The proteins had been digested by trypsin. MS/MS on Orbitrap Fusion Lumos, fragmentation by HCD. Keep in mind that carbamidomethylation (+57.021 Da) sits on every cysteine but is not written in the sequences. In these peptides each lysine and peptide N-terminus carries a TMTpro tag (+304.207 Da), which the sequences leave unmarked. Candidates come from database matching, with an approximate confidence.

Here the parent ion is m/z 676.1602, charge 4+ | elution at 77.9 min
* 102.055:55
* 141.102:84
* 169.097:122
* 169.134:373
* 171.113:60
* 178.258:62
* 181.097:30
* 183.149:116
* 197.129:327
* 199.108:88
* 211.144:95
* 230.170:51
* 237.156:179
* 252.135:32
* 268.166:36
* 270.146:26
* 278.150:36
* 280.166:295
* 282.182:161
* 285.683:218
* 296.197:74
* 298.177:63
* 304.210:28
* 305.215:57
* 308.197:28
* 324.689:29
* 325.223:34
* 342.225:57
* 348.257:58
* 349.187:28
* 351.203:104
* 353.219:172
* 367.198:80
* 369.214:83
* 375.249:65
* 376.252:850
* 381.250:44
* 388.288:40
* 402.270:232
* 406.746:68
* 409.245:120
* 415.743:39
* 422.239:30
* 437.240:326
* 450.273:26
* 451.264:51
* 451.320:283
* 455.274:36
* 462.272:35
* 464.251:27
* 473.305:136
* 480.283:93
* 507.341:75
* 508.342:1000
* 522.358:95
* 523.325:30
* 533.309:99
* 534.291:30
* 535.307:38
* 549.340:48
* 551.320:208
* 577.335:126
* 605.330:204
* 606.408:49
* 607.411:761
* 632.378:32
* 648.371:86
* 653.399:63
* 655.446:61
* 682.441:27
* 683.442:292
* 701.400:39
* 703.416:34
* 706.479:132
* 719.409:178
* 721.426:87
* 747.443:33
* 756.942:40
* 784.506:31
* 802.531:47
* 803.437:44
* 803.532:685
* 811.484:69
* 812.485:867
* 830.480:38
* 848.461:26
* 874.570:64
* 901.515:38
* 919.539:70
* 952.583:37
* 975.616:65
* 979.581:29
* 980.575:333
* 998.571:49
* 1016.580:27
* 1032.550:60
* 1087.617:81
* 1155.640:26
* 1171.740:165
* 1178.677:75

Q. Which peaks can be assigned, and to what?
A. 451.320 = y1 +K; 508.342 = y2 +G; 607.411 = y3 +V; 304.210 = y3++; 706.479 = y4 +V; 803.532 = y5 +P; 402.270 = y5++; 874.570 = y6 +A; 975.616 = y7 +T; 1171.740 = y9 +PV; 376.252 = b1 +A; 473.305 = b2 +P; 683.442 = b4 +PI; 812.485 = b5 +E; 980.575 = b7 +PA; 1178.677 = b9 +PT; 348.257 = a1; 655.446 = a4; 952.583 = a7; 141.102 = PA-CO internal; 169.097 = PA internal; 169.134 = PV-CO internal; 171.113 = PT-CO internal; 181.097 = PT-H2O internal; 183.149 = PI-CO internal; 197.129 = PV internal; 199.108 = PT internal; 211.144 = PI internal; 252.135 = APT-H2O internal; 268.166 = APV internal; 270.146 = APT internal; 280.166 = PVT-H2O internal; 282.182 = PIA internal; 296.197 = PVV internal; 298.177 = PVT internal; 308.197 = PPI internal; 353.219 = PIAA internal; 367.198 = PAPT internal; 369.214 = APVT internal; 409.245 = PTPI internal; 437.240 = PPIE internal; 450.273 = PIAAP internal; 464.251 = PAPTP internal; 480.283 = PTPIA internal; 534.291 = PPIEP internal; 549.340 = PIAAPV internal; 551.320 = PTPIAA internal; 577.335 = PAPTPI internal; 605.330 = PPIEPA internal; 102.055 = Imm-E; 305.215 = cleaved tag

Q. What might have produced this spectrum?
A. APPIEPAPTPIAAPVTAPVVGK
Confidence in the match: 0.99
Runners-up: nothing close

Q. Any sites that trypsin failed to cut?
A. Missed cleavages: none.

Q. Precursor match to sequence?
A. The m/z should be 676.1592 in theory, so the error is +1.5 ppm.